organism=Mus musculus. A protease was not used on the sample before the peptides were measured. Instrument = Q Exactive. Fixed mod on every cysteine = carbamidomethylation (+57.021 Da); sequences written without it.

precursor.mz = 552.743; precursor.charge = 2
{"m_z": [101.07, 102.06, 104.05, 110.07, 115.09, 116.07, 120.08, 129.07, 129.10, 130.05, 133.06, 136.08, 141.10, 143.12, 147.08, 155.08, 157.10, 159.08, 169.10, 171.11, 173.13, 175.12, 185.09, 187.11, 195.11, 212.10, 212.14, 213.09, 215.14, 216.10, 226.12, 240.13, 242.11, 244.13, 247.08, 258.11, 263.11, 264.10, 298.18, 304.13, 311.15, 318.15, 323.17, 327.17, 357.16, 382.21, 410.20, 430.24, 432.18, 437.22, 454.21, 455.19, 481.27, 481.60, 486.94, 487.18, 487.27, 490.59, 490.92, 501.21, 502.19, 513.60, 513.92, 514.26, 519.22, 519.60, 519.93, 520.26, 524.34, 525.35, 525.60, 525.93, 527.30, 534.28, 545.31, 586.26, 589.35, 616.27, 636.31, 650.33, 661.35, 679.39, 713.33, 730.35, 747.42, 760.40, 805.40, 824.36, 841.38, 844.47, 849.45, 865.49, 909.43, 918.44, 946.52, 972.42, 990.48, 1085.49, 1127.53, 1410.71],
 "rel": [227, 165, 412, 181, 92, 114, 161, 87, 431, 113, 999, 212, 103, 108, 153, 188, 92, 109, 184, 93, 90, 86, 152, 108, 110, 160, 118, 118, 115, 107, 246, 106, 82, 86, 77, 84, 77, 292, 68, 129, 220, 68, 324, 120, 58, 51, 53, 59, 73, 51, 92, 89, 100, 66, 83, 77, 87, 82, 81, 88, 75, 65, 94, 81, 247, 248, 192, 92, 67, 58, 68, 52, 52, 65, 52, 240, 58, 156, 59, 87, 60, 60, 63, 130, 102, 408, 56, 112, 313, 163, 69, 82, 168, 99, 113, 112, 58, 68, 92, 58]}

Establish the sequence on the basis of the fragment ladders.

The uncharged mass of the precursor at m/z 552.743 (2+) is 1103.471 Da.

y series read C-terminus first; origin at water plus a proton (19.018):
y1 133.06: +114.04 = N
y2 264.10: +131.04 = M
y? 586.26: +322.16 = an unread stretch
Delta mass, final y ion to intact peptide (MH+): 518.22 = an unread stretch

b-ion ladder, read starting at the N-terminus, from a single proton (1.007):
b2 185.09: +184.08 = possibly P + S
b3 242.11: +57.02 = G
b5 519.22: +277.11 = possibly N + Y
b6 616.27: +97.05 = P
b7 713.33: +97.06 = P
b8 841.38: +128.05 = Q
b9 972.42: +131.04 = M
Step from the last b ion to MH+ less water: 114.05 = N

Sequence with mass gaps: (184.08 Da)G(277.11 Da)PPQMN.

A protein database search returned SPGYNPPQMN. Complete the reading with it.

Gap 184.08 -> SP (184.085)
Gap 277.11 -> YN (277.106)
Calculated mass 1103.471 Da; observed 1103.471 Da.

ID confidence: very high
Annotated peaks: imm Q = 101.07, imm M = 104.05, y1 = 133.06, imm Y = 136.08, a2 = 157.10, b2 = 185.09, b3 = 242.11, y2-NH3 = 247.08, y2 = 264.10, PGY internal = 318.15, PPQ internal = 323.17, PQM internal = 357.16, NPPQ internal = 437.22, PPQM internal = 454.21, b5-H2O = 501.21, b5-NH3 = 502.19, b5 = 519.22, y5 = 586.26, b6 = 616.27, b7 = 713.33, b8-NH3 = 824.36, b8 = 841.38, b9 = 972.42